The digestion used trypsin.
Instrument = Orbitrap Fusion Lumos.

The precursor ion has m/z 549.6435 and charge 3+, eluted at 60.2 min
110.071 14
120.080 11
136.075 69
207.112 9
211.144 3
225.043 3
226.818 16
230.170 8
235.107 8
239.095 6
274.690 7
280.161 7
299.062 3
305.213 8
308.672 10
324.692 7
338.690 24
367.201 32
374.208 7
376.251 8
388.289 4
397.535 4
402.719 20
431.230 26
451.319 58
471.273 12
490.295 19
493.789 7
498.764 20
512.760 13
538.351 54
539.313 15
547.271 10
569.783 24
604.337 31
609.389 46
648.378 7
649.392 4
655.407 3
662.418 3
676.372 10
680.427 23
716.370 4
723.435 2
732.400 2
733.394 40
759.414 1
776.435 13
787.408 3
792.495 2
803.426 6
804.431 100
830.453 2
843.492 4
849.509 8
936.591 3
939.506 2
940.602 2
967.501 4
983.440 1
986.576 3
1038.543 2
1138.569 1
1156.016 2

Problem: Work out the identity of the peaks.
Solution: 451.319 is y1 +K[+304.2071], 538.351 is y2 +S, 609.389 is y3 +A, 680.427 is y4 +A, 843.492 is y5 +Y, 376.251 is b1 +[+304.2071]-A, 490.295 is b2 +N, 676.372 is b3 +W, 733.394 is b4 +G, 804.431 is b5 +A, 967.501 is b6 +Y, 662.418 is y4-H2O, 716.370 is b4-NH3, 787.408 is b5-NH3, 648.378 is a3, 776.435 is a5, 939.506 is a6, 207.112 is int(AY-CO), 235.107 is int(AY), 136.075 is Imm-Y, 305.213 is intact tag

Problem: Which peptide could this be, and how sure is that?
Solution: {"[+304.2071]-ANWGAYAASK[+304.2071]": 0.99}

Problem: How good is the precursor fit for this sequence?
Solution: Referenced to the computed m/z of 549.6431, the error is +0.8 ppm.

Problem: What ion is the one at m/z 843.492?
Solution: m/z 843.492 is labelled y5, which refers to the last 5 residues (YAASK), charge 1+.

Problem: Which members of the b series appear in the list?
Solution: b1, b2, b3, b4, b5 and b6.

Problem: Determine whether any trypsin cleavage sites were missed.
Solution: No.